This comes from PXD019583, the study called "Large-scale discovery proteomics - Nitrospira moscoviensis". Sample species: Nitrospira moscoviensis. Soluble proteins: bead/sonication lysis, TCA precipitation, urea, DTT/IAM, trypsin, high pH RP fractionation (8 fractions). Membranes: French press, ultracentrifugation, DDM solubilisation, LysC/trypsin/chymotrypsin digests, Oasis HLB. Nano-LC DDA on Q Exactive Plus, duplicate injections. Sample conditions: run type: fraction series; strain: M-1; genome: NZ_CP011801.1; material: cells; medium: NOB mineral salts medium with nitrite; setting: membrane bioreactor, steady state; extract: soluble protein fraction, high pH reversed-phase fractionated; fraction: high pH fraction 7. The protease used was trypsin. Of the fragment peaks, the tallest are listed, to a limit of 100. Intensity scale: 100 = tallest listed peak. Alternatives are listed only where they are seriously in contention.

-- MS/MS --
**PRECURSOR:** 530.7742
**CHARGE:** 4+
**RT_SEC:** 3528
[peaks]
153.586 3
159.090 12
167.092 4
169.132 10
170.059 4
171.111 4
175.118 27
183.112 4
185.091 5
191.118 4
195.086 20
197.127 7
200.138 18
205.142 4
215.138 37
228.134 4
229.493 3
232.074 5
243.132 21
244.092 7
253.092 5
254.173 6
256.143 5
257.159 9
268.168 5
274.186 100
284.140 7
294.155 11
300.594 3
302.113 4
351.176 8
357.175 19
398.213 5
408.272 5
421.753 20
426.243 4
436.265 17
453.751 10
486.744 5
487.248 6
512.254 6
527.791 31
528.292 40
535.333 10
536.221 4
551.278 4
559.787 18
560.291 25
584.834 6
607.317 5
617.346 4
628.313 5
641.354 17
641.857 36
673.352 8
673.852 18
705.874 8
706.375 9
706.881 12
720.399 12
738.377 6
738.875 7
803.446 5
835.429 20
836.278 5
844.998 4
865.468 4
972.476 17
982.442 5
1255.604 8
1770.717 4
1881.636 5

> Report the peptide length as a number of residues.
Length: 18 residues.

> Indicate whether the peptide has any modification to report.
Yes, record carbamidomethylation on C8.

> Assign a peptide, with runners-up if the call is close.
LKGHVVAC[Carbamidomethyl]PWHDLAFDVR 0.99

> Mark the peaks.
175.118 [y1]; 274.186 [y2]; 607.317 [y5]; 720.399 [y6]; 835.429 [y7]; 972.476 [y8]; 486.744 [y8++]; 1255.604 [y10]; 628.313 [y10++]; 436.265 [b4]; 535.333 [b5]; 268.168 [b5++]; 865.468 [b8]; 257.159 [y2-NH3]; 408.272 [a4]; 294.155 [internal GHV]; 536.221 [internal PWHD]; 159.090 [immonium W]; 487.248 [y8++ M+1]

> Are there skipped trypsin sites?
1, after K2.